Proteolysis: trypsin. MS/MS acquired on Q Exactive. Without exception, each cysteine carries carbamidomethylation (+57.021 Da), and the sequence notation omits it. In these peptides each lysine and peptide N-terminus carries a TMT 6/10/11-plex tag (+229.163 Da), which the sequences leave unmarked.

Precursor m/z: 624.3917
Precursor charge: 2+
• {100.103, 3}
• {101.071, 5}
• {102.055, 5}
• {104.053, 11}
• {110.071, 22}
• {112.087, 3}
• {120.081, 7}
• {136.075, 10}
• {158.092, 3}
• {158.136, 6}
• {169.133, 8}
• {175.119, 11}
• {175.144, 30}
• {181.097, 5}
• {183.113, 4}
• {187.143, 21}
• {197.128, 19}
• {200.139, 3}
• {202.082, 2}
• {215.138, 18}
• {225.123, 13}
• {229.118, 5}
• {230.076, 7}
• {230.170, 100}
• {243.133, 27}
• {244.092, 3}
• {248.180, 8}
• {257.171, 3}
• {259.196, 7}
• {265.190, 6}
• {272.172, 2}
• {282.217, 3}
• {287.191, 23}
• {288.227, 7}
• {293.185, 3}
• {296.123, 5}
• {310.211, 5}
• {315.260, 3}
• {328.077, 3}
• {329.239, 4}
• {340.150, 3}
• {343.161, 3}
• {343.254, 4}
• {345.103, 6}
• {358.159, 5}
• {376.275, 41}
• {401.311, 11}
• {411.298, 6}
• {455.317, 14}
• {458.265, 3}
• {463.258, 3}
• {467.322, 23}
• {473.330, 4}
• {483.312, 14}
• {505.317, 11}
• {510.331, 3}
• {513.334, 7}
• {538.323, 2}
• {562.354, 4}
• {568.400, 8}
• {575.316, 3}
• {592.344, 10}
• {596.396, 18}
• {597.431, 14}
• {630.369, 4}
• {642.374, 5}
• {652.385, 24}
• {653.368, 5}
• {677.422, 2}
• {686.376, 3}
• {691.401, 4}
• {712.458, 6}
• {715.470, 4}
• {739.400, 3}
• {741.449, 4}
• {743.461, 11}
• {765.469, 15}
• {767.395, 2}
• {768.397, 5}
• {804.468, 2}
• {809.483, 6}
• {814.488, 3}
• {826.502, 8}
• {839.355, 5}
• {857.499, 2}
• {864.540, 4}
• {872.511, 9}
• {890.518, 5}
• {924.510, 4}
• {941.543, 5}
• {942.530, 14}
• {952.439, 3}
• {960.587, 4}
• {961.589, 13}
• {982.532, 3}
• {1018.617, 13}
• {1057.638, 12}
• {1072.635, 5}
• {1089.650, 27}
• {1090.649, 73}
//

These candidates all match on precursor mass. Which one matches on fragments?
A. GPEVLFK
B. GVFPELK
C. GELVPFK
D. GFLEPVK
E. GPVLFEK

Choice E (GPVLFEK). Matched b and y fragment ions: 5 for A, 5 for B, 4 for C, 4 for D and 11 for E.

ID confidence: confident, 99%
Annotation: 376.28 is y1 | 505.32 is y2 | 652.39 is y3 | 765.47 is y4 | 864.54 is y5 | 961.59 is y6 | 287.19 is b1 | 483.31 is b3 | 596.40 is b4 | 743.46 is b5 | 872.51 is b6 | 259.20 is a1 | 455.32 is a3 | 568.40 is a4 | 715.47 is a5 | 310.21 is int PVL | 102.06 is immonium E | 120.08 is immonium F | 230.17 is tag ion